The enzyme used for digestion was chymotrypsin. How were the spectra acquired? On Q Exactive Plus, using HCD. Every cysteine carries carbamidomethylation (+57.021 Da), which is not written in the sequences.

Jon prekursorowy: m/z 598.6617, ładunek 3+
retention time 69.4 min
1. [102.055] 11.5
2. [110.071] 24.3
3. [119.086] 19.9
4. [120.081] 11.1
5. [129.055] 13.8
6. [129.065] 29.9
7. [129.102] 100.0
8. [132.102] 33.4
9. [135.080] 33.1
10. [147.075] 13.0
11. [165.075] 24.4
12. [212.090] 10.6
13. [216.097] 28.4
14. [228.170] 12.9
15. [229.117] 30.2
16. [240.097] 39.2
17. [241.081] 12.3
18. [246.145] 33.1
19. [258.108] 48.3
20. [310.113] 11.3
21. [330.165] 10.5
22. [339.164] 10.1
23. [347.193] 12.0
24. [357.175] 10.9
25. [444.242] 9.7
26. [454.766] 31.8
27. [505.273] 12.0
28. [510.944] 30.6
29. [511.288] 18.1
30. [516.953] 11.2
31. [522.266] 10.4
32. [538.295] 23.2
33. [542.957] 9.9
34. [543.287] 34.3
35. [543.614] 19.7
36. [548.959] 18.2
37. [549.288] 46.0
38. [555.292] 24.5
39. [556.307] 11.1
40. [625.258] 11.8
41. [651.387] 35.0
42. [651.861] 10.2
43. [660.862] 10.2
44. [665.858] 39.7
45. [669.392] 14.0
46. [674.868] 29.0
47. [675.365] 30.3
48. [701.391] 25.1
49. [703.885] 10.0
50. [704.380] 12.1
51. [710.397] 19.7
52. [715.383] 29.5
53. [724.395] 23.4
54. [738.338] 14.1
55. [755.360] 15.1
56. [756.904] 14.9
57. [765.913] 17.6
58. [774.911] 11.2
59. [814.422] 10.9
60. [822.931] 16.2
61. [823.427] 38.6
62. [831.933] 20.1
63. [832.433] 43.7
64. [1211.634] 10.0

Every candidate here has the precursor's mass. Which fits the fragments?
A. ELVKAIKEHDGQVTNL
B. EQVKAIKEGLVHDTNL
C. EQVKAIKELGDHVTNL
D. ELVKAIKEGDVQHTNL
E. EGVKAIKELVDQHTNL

Choice C, EQVKAIKELGDHVTNL. Series b and y, matched ions: 7 for A, 10 for B, 12 for C, 6 for D and 6 for E.

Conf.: very strong
Labelled peaks: 258.108 = b2, 665.858 = b12-H2O 2+, 240.097 = b2-H2O, 823.427 = b15-NH3 2+, 651.387 = b6-H2O, 132.102 = y1, 246.145 = y2, 454.766 = b8-H2O 2+, 675.365 = b12 2+ 13C, 229.117 = y2-NH3, 715.383 = b13-H2O 2+, 674.868 = b12 2+, 216.097 = internal-TN, 110.071 = imm H, 724.395 = b13 2+, 538.295 = b5-H2O, 831.933 = b15 2+, 710.397 = y13-H2O 2+, 765.913 = b14-H2O 2+, 822.931 = b15-H2O 2+, 755.360 = y7, 738.338 = y7-NH3, 669.392 = b6, 228.170 = internal-VK, 241.081 = b2-NH3, 347.193 = y3, 102.055 = a1, 310.113 = internal-GDH, 774.911 = b14 2+, 556.307 = b5, 357.175 = b3, 330.165 = y3-NH3, 339.164 = b3-H2O